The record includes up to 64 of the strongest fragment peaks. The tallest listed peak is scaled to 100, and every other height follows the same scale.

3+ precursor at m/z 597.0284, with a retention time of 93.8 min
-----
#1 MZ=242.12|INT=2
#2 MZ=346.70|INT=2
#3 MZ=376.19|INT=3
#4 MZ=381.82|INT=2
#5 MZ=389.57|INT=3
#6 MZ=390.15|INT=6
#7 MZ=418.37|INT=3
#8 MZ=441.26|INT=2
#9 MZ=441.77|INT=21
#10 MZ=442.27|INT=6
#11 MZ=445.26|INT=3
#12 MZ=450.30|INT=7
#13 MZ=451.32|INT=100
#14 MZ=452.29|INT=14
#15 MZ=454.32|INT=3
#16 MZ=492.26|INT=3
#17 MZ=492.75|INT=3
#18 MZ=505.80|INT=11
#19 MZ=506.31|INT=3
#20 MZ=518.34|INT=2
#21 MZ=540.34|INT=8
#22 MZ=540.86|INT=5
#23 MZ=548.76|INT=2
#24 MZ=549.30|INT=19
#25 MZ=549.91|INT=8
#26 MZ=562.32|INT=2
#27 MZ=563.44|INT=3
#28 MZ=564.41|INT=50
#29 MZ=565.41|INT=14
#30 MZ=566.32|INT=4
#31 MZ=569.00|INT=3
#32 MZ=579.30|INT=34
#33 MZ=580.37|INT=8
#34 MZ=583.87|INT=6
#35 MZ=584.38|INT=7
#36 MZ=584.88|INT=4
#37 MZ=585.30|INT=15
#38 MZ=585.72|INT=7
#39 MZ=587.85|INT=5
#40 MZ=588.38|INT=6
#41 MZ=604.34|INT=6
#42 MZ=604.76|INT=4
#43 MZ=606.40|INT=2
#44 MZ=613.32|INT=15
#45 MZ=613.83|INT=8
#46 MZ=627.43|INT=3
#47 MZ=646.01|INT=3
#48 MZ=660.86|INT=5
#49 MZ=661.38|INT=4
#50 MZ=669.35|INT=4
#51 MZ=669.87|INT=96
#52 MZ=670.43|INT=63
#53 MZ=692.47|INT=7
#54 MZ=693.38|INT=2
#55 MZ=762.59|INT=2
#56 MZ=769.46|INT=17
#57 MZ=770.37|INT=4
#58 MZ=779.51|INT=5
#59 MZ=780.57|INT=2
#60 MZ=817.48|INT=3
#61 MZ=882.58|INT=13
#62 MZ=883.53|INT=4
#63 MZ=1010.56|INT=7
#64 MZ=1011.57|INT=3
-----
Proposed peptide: (tmtpro)-LTSYLQSQLK(tmtpro)
ID confidence: near certain
Lower-ranked matches: n/a
Mods: a TMTpro tag on the N-terminus and a TMTpro tag on K10
Mass error: -0.5 ppm
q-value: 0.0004
Source protein: Protein WWC3 (WWC3, Q9ULE0)
Protein positions: 469-478
Organism: Homo sapiens
Labelled peaks: 451.32 -> y1, 564.41 -> y2, 692.47 -> y3, 779.51 -> y4, 454.32 -> y5^2, 418.37 -> b1, 606.40 -> b3, 769.46 -> b4, 882.58 -> b5, 441.77 -> b5^2, 1010.56 -> b6, 505.80 -> b6^2, 549.30 -> b7^2, 613.32 -> b8^2, 669.87 -> b9^2, 588.38 -> b3-H2O, 452.29 -> y1 M+1, 565.41 -> y2 M+1, 693.38 -> y3 M+1, 770.37 -> b4 M+1, 780.57 -> y4 M+1, 883.53 -> b5 M+1, 1011.57 -> b6 M+1

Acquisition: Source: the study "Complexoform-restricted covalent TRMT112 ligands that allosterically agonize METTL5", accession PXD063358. Origin (species): Homo sapiens. Conditions of this sample: strain: Ramos; material: cells; extract: streptavidin enrichment of probe-labelled proteins (protein-directed ABPP); method: TMT multiplex, MS3, Orbitrap; multiplexed conditions: DMSO or competitors FWG-1A, FWG-1B, FWG-2A, FWG-2B (50 µM, 3 h) followed by alkyne probes FWG-3A, FWG-3B, FWG-4A, FWG-4B (10 µM, 1 h); fraction: 01. The proteins were cleaved with trypsin. These are CID spectra. Fragment m/z values are accurate only to about 0.5.